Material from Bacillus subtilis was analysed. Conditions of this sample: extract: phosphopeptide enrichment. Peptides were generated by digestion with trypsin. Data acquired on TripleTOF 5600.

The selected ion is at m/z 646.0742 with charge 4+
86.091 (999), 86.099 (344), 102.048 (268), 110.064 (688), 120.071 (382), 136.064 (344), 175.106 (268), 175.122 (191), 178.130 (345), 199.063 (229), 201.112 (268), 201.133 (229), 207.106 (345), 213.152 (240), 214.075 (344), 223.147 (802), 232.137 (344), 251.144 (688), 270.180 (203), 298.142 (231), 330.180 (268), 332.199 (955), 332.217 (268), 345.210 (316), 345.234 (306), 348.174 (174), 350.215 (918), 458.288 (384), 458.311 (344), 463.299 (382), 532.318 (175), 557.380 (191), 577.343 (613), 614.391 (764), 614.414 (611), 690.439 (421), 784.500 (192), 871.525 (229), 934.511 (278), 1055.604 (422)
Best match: HIVLNLEDLS[Phospho]FM[Oxidation]DSSGLGVILGR
How sure: likely
Next best: HIVLNLEDLSFM[Oxidation]DS[Phospho]SGLGVILGR (unlikely)
Species: Bacillus subtilis
Peak identities (best match):
y1: 175.122
y2: 232.137
y4: 458.311
y5: 557.380
y6: 614.391
y8: 784.500
y9: 871.525
b3: 350.215
b4: 463.299
b5: 577.343
b6: 690.439
b8: 934.511
y11-H2O: 1055.604
b4-H2O²⁺: 223.147
internal LGV: 270.180
immonium L/I: 86.099